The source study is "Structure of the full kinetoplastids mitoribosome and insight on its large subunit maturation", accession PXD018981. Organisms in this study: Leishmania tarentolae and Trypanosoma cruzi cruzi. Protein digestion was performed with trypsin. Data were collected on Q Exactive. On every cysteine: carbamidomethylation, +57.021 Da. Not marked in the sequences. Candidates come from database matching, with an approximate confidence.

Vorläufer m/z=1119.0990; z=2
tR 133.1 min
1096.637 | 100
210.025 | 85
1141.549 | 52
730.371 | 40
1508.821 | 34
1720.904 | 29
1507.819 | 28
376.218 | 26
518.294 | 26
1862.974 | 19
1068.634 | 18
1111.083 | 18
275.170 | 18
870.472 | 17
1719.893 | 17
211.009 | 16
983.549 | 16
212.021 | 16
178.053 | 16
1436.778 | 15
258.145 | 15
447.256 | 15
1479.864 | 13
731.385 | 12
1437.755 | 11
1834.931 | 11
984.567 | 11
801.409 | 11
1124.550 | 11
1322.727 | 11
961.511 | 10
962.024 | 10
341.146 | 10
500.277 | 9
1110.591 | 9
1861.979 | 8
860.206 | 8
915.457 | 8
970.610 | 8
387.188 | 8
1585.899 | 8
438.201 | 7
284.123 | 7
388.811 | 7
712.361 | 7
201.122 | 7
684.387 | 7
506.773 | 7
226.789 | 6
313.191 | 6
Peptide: SLDAIVRDLLPENAPDAATQK
Confidence in the match: probable
Formula: C96H161N27O34 | Calculated mass: 2236.1699 Da | Mass error: +6.0 ppm | Bonds covered: 14 of 20 | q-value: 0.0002 | Observed mass: 2236.183 Da | Order not shown by the fragments: S1-L2, V6-D8, P11-E12, P15-D16, Q20-K21
Interpreted peaks:
* 201.122 = b2
* 258.145 = y2-NH3
* 275.170 = y2
* 284.123 = int APD
* 341.146 = int PEN
* 376.218 = y3
* 387.188 = b4
* 447.256 = y4
* 500.277 = b5
* 518.294 = y5
* 712.361 = y7-H2O
* 730.371 = y7
* 801.409 = y8
* 870.472 = b8
* 915.457 = y9
* 961.511 = y18 2+
* 983.549 = b9
* 1096.637 = b10
* 1110.591 = precursor-NH3 2+
* 1111.083 = precursor-NH3 2+ isotope
* 1141.549 = y11
* 1322.727 = b12
* 1436.778 = b13
* 1507.819 = b14
* 1508.821 = b14 isotope
* 1719.893 = b16
* 1720.904 = y16-NH3
* 1861.979 = b18